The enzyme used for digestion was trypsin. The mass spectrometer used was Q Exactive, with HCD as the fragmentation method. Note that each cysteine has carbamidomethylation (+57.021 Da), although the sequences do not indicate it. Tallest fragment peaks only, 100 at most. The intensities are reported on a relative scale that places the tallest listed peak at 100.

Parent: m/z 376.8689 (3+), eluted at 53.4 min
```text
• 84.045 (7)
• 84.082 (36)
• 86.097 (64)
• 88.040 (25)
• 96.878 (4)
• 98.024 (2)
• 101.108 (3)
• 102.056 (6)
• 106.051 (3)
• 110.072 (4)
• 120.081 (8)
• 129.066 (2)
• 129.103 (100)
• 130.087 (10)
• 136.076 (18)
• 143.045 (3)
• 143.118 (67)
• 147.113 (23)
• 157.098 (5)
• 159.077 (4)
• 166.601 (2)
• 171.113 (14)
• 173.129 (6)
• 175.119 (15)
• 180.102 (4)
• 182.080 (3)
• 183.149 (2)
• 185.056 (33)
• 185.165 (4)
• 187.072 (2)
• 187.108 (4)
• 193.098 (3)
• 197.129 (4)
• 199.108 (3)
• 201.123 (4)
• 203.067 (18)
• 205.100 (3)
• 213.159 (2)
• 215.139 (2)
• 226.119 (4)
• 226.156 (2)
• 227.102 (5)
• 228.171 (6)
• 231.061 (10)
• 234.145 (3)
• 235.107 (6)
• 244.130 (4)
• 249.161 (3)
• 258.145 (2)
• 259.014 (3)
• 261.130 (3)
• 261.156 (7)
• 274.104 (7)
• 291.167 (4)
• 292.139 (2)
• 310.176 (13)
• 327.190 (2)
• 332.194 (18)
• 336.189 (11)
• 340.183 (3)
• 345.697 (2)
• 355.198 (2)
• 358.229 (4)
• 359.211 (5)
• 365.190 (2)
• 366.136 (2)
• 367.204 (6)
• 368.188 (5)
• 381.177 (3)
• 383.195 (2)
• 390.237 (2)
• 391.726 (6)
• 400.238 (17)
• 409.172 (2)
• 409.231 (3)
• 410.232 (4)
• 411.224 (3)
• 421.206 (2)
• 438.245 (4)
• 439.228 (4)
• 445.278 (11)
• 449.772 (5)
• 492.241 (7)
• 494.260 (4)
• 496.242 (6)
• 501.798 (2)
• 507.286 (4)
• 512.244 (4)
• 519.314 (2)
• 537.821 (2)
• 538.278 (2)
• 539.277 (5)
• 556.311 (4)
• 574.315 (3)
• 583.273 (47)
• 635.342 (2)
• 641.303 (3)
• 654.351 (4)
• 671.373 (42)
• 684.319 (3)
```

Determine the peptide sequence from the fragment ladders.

With a charge of 3+, the precursor at m/z 376.8689 amounts to 1127.585 Da as a neutral molecule.

Reading the y ions from the C-terminus, with water plus a proton (19.018) as the start:
y1 147.113: +128.095 = K
y2 261.156: +114.043 = N
y3 332.194: +71.038 = A
y4 445.278: +113.084 = L/I
y5 574.315: +129.037 = E
y6 671.373: +97.058 = P
Interval from the last y ion to the full peptide (MH+): 457.22 = a gap of unknown composition

b series | from N-terminus | start H+ (1.007):
b2 231.061: +230.054 = possibly D + D
b(n) 684.319: +453.258 = a gap of unknown composition

Joining the ladders at b 231.061 and y 671.373: 227.17 = perhaps K + V (order unknown)

Result: {230.054}{227.17}PELANK, incomplete where a mass is shown. L stands for leucine or isoleucine, which have the same mass.

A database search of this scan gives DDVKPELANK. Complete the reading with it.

230.054: DD, 230.054 by calculation
227.17: VK, 227.163 by calculation
Peptide mass: 1127.582 Da (calculated).

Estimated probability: 99%
Annotation:
147.113,y1 +K
261.156,y2 +N
332.194,y3 +A
166.601,y3²⁺
445.278,y4 +L
574.315,y5 +E
671.373,y6 +P
336.189,y6²⁺
400.238,y7²⁺ +K
449.772,y8²⁺ +V
507.286,y9²⁺ +D
231.061,b2 +DD
684.319,b6
129.103,y1-H2O
130.087,y1-NH3
244.130,y2-NH3
556.311,y5-H2O
654.351,y6-NH3
391.726,y7-NH3²⁺
88.040,a1
203.067,a2
355.198,internal KPE
411.224,internal PELA
84.045,immonium E-H2O
84.082,immonium K-NH3
86.097,immonium L/I
101.108,immonium K
102.056,immonium E